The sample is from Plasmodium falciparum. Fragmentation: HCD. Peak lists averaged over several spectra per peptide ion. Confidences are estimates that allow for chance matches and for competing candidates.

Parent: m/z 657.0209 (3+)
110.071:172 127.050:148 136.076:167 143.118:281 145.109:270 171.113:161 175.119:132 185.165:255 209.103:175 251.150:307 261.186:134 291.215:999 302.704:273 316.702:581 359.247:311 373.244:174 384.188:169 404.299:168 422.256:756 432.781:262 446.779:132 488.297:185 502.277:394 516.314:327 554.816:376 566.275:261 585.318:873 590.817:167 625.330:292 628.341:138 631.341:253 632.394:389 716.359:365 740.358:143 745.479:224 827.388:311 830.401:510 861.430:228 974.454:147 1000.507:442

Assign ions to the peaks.
175.12 -> y1, 516.31 -> y4, 631.34 -> y5, 861.43 -> y7, 632.39 -> b3, 316.70 -> b3^2, 745.48 -> b4, 373.24 -> b4^2, 446.78 -> b5^2, 554.82 -> b7^2, 488.30 -> b6-H2O^2, 145.11 -> whole tag

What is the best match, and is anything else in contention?
1. (+144.10)-K(+144.10)SQLFTDTEDLLDR (prob. 0.99)

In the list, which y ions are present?
y1, y4, y5 and y7.